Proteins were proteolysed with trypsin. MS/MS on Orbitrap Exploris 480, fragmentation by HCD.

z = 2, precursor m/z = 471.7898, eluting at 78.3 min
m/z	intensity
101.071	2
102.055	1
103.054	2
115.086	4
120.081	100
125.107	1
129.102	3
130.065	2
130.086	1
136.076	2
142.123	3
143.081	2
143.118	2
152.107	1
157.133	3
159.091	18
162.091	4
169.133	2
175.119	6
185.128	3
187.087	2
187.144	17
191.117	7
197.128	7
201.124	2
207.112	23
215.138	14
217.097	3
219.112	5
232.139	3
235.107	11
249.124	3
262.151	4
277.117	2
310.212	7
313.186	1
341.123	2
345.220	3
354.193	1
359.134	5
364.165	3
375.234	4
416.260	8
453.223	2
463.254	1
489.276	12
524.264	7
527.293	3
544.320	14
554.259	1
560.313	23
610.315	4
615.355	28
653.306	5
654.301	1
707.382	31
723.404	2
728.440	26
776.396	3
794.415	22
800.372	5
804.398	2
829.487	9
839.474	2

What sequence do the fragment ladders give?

The precursor at m/z 471.7898, charge 2+, has a neutral mass of 941.565 Da.

For the y series, read from the C-terminus and start from water plus a proton (19.018):
y1 175.119: +156.101 = R
y2 232.139: +57.020 = G
y3 345.220: +113.081 = L/I
y4 416.260: +71.040 = A
y5 544.320: +128.060 = Q
y6 615.355: +71.035 = A
y7 728.440: +113.085 = L/I
y8 829.487: +101.047 = T
Subtracting the last y ion from MH+: 113.09 = L/I

Peptide match LTLAQALGR; calc. mass 941.566 Da. The steps do not tell L from I, so the letters chosen there are not shown by the ladders.

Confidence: 99%
What each peak is: 101.071 (immonium Q), 175.119 (y1), 187.144 (a2), 197.128 (b2-H2O), 215.138 (b2), 232.139 (y2), 310.212 (b3-H2O), 313.186 (int(LAQ)), 345.220 (y3), 416.260 (y4), 527.293 (y5-NH3), 544.320 (y5), 615.355 (y6), 728.440 (y7), 829.487 (y8)
Likely also present: FSFANLSR [z=2] - 235.107 (b2), 262.151 (y2), 375.234 (y3), 489.276 (y4), 560.313 (y5), 707.382 (y6), 794.415 (y7)